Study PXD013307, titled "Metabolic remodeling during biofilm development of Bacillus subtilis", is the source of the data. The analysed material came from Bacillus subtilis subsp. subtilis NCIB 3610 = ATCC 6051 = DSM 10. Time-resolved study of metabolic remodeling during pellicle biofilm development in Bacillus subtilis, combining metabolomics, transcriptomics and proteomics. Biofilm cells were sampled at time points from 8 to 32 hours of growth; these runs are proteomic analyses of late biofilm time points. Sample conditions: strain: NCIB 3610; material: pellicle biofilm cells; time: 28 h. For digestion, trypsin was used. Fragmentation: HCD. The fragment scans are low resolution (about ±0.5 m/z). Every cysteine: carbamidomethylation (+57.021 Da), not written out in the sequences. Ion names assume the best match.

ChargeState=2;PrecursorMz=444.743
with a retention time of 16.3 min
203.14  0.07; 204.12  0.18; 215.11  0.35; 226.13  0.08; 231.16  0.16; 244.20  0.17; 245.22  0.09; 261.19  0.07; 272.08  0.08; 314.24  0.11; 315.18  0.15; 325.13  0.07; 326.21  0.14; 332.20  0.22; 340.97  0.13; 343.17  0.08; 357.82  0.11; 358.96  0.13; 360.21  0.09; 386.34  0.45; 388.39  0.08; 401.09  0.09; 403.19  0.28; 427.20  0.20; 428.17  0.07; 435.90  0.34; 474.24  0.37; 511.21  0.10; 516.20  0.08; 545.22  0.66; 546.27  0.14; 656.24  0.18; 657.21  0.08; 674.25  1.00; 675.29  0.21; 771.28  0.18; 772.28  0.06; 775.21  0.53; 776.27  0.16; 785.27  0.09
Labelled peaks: 204.12 y2+, 332.20 y3+, 403.19 y4+, 474.24 y5+, 545.22 y6+, 674.25 y7+, 775.21 y8+, 388.39 y8++, 215.11 b2+, 314.24 y3-H2O+, 315.18 y3-NH3+, 326.21 b3-H2O+, 435.90 precursor-H2O++, 546.27 y6+ M+1, 675.29 y7+ M+1, 776.27 y8+ M+1
Peptide: LTEAAAQGK
Assignment confidence: 0.99
Other contenders: none
Molecular formula: C37H65N11O14 | Matched intensity: 63% | Backbone bonds with an ion: 7 of 8 | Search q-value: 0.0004 | Protein match: Uncharacterized protein YpgR (ypgR, P54169) | Residues: 188-196